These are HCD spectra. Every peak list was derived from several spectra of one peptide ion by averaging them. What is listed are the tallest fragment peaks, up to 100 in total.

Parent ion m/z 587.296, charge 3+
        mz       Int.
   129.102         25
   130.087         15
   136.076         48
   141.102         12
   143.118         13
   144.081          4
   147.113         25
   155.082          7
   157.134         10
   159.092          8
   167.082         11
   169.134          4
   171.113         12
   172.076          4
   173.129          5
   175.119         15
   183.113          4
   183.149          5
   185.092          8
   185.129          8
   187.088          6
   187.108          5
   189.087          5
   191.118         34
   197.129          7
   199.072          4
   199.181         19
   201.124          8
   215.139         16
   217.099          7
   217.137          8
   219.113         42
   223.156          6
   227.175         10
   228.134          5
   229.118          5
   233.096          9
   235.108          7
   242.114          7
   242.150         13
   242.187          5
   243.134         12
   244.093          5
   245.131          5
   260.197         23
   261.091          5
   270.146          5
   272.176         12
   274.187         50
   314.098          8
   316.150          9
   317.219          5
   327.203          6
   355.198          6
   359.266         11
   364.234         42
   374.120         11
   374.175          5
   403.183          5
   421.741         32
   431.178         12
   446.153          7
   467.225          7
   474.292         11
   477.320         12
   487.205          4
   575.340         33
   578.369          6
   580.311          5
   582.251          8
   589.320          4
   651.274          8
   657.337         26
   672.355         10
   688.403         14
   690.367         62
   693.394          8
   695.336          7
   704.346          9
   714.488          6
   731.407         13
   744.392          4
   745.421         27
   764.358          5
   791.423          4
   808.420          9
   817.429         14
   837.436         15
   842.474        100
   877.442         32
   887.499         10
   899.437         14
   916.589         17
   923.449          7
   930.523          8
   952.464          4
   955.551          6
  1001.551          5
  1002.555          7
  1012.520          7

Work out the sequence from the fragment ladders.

Neutral precursor mass: 1758.866 Da, from m/z 587.296 at charge 3+.

y series | from C-terminus | start H2O + H+ (19.018):
y1 147.113: +128.095 = K
y2 260.197: +113.084 = L/I
y3 359.266: +99.069 = V
y4 474.292: +115.026 = D
y5 575.340: +101.048 = T
y6 690.367: +115.027 = D
y7 837.436: +147.069 = F
y8 952.464: +115.028 = perhaps D
Step from the final y ion to the whole peptide (MH+): 807.41 = a gap of unknown composition

From a start of one proton (1.007), the b ions read from the N-terminal end:
b2 227.175: +226.168 = perhaps L/I + L/I
b3 364.234: +137.059 = H
b4 477.320: +113.086 = L/I
b5 578.369: +101.049 = T
b6 693.394: +115.025 = D
b7 808.420: +115.026 = D
b8 923.449: +115.029 = perhaps D

Reading, N- to C-terminus: (226.168 Da)HLTDD(115.029 Da)FDTDVLK (unresolved stretches are given as masses). Leu and Ile weigh the same, so both are written L.

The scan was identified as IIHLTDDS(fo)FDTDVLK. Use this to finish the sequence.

The gap of 226.168 is II, calculated 226.168.
The gap of 115.029 is S(fo), calculated 115.027.
Calculated mass 1758.868 Da; observed 1758.866 Da.

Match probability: 99%
Assignments: 129.102 y1-H2O | 130.087 y1-NH3 | 147.113 y1 | 199.181 a2 | 227.175 b2 | 242.187 y2-H2O | 260.197 y2 | 316.150 int(TDV) | 359.266 y3 | 364.234 b3 | 431.178 int(DTDV) | 467.225 int(HLTD) | 474.292 y4 | 477.320 b4 | 575.340 y5 | 578.369 b5 | 672.355 y6-H2O | 690.367 y6 | 693.394 b6 | 808.420 b7 | 837.436 y7 | 923.449 b8 | 952.464 y8